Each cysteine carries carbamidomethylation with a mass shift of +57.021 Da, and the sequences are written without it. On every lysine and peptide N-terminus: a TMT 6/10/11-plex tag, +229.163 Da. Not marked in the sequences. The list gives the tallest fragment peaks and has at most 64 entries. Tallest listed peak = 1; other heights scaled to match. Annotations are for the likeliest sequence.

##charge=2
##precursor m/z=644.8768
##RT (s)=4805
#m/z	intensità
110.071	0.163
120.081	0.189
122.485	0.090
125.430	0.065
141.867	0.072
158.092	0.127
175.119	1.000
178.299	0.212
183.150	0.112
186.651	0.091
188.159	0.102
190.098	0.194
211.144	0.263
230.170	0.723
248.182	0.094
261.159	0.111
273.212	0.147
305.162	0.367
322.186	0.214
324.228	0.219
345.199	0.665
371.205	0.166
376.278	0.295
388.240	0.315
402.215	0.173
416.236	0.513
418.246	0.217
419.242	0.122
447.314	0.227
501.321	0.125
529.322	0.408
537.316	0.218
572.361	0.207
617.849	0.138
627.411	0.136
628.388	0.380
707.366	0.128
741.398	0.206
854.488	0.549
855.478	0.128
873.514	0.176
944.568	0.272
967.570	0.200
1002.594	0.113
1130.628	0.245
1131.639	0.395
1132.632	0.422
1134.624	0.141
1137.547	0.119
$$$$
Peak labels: 175.119: y1 +R; 322.186: y2 +F; 873.514: y7; 944.568: y8 +A; 345.199: b1 +D; 416.236: b2 +A; 529.322: b3 +I; 741.398: b5 +DP; 854.488: b6 +L; 967.570: b7 +L; 158.092: y1-NH3; 305.162: y2-NH3; 418.246: y3-NH3; 628.388: y5-NH3; 388.240: a2; 501.321: a3; 183.150: int. PL-CO; 211.144: int. PL; 261.159: int. LF; 324.228: int. PLL; 120.081: imm. F; 230.170: tag ion
Proposed peptides:
1. DAIDPLLFR	98%
Precursor mass error: +0.1 ppm | Intensity explained: 61% | Bonds covered: 7 of 8 | Source protein: Bromodomain adjacent to zinc finger domain protein 1A (Baz1a, O88379) | Position in protein: 183-191 | Species: Mus musculus

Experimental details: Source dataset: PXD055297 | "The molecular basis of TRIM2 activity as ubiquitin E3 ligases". Species listed for the study: Homo sapiens and Mus musculus. Experimental condition: method: TMT isobaric labelling, high pH reversed-phase fractionation, nanoLC-MS/MS DDA; fraction: fraction 11. Enzymatic digestion was performed using trypsin. Fragmentation: HCD.